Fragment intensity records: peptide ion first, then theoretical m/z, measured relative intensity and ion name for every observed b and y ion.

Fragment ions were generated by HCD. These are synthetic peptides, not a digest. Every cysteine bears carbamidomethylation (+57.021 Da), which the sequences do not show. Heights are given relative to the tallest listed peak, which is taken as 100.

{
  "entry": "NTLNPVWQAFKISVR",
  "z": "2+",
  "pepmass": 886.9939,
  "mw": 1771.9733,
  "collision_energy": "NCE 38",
  "mz": [175.119,216.098,274.187,329.182,361.219,443.225,474.303,540.278,567.825,602.398,665.885,722.907,749.467,820.504,948.562,1134.642,1233.710,1330.763,1444.806],
  "intensity": [26,66,4,21,21,9,15,2,11,12,13,2,19,43,48,64,18,100,22],
  "annotation": ["y1","b2","y2","b3","y3","b4","y4","b5","y9++","y5","y11++","y12++","y6","y7","y8","y9","y10","y11","y12"]
}

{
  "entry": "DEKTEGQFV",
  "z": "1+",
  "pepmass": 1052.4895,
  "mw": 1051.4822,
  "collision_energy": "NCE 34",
  "mz": [118.086,245.077,265.155,373.172,393.213,450.235,474.219,579.277,603.262,660.284,680.325,788.342,808.420,935.411,937.463],
  "intensity": [7,20,28,42,4,3,100,5,71,24,12,42,34,25,14],
  "annotation": ["y1","b2","y2","b3","y3","y4","b4","y5","b5","b6","y6","b7","y7","b8","y8"]
}

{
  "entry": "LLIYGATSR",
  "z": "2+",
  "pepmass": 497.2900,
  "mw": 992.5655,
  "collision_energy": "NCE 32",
  "mz": [175.119,227.175,327.664,340.259,363.199,384.206,434.236,491.257,654.321,767.405,880.489],
  "intensity": [9,64,2,6,3,2,5,57,100,77,8],
  "annotation": ["y1","b2","y6++","b3","y3","y7++","y4","y5","y6","y7","y8"]
}

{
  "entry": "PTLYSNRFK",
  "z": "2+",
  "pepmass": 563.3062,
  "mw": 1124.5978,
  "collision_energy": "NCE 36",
  "mz": [147.113,199.108,294.181,312.192,407.714,464.256,514.780,651.357,814.421,927.505,1028.552],
  "intensity": [27,45,26,9,5,3,4,53,100,78,67],
  "annotation": ["y1","b2","y2","b3","y6++","y7++","y8++","y5","y6","y7","y8"]
}

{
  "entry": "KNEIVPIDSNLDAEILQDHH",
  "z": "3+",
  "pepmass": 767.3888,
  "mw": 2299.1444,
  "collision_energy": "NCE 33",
  "mz": [156.077,243.145,293.136,325.156,341.200,372.188,381.698,408.163,481.738,485.272,498.772,536.221,539.252,555.793,584.340,612.335,649.305,681.393,762.389,794.477,858.913,891.432,909.504,962.469,996.536,1077.496,1110.579,1190.580],
  "intensity": [32,9,30,2,4,9,2,18,3,16,2,19,1,1,100,5,41,3,22,9,6,12,7,15,4,20,8,3],
  "annotation": ["y1","b2","y2","y5++","b6++","b3","y6++","y3","y8++","b4","b9++","y4","y9++","b10++","b5","b11++","y5","b6","y6","b7","y15++","y7","b8","y8","b9","y9","b10","y10"]
}

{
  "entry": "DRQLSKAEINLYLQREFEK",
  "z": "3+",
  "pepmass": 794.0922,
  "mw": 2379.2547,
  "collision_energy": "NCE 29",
  "mz": [147.113,276.155,464.746,513.278,521.288,578.309,600.310,634.852,670.354,708.367,716.383,726.896,728.405,836.426,928.485,949.510,979.526,1053.061,1112.573,1117.582,1225.658,1339.700],
  "intensity": [80,20,40,40,40,40,40,40,20,20,20,20,20,60,40,80,20,20,100,60,20,20],
  "annotation": ["y1","y2","b8++","b4","b9++","b10++","b5","b11++","y10++","y5","b12++","y11++","b6","y6","b8","y7","b16++","b17++","y8","b18++","y9","y10"]
}

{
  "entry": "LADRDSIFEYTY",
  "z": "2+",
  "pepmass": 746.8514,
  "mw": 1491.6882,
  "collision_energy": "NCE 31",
  "mz": [182.081,185.128,283.129,446.192,456.257,459.738,524.259,571.283,656.314,658.315,771.400,918.468,1047.510,1210.574,1308.574,1311.622],
  "intensity": [35,5,63,4,2,4,9,4,9,8,33,32,100,31,2,4],
  "annotation": ["y1","b2","y2","y3","b4","b8++","b9++","b5","b11++","b6","b7","b8","b9","b10","y10","b11"]
}

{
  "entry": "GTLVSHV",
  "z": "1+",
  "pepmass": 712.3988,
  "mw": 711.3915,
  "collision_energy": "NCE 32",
  "mz": [159.076,255.145,272.160,342.177,371.229,441.246,458.261,554.330,595.320,655.377],
  "intensity": [2,100,15,99,7,20,6,9,27,2],
  "annotation": ["b2","y2","b3","y3","b4","y4","b5","y5","b6","y6"]
}

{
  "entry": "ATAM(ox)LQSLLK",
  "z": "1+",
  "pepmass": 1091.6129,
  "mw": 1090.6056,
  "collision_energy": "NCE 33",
  "mz": [147.113,244.129,260.197,373.281,391.165,460.313,504.249,588.372,632.307,701.456,719.339,832.423,848.491,919.528],
  "intensity": [9,18,20,18,69,100,49,65,28,43,30,21,12,8],
  "annotation": ["y1","b3","y2","y3","b4","y4","b5","y5","b6","y6","b7","b8","y7","y8"]
}

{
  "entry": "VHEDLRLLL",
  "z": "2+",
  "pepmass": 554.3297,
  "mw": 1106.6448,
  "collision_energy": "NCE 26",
  "mz": [132.102,237.135,245.186,366.177,375.698,432.240,481.204,488.782,504.795,514.371,627.455,742.482,750.389,863.473,871.525,1008.584],
  "intensity": [11,51,4,11,3,8,6,26,100,3,18,15,2,6,95,2],
  "annotation": ["y1","b2","y2","b3","b6++","b7++","b4","b8++","y8++","y4","y5","y6","b6","b7","y7","y8"]
}